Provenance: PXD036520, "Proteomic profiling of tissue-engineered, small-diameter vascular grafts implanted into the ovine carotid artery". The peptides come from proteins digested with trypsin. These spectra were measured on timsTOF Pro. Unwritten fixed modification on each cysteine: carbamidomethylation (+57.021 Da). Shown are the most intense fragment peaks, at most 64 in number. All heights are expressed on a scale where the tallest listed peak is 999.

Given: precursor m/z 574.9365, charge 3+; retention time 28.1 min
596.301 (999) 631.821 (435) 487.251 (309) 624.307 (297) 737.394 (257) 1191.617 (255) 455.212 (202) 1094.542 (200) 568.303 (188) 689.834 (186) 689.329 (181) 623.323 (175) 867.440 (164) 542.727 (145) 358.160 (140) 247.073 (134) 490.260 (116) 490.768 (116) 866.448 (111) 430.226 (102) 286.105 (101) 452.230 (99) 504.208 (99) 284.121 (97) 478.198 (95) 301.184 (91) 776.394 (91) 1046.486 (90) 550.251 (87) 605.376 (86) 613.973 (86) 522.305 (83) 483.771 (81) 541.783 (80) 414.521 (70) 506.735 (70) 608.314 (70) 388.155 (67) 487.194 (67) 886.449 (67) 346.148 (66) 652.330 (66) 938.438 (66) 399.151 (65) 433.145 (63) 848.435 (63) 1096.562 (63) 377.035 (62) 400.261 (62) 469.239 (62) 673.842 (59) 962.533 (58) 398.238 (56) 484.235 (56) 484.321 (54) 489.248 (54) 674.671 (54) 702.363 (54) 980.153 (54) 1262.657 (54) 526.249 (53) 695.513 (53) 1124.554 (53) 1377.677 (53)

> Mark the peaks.
247.073	b2
284.121	internal-DAP
346.148	b3
358.160	internal-DIE
399.151	internal-DAPD
430.226	y4
455.212	internal-PDIE
469.239	y5-H2O
487.251	y5
490.260	y9++
596.301	y11++
624.307	y6
631.821	y12++
689.329	y13++
689.834	y13++ M+1
737.394	y7
848.435	y8-H2O
866.448	y8
1094.542	y10
1191.617	y11
1262.657	y12
1377.677	y13

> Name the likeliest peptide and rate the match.
MDVDAPDIEIHGPEGK
Confidence: 99%

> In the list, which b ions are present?
b2 and b3.

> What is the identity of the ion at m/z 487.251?
Ion y5 is the peak at m/z 487.251: the last 5 residues (GPEGK), charge 1+.

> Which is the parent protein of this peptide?
PDZ domain-containing protein (JEQ12_011133, A0A835ZU67), residues 3349 to 3364 (shared; other genes: 1).

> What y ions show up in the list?
y4, y5, y6, y7, y8, y9, y10, y11, y12 and y13.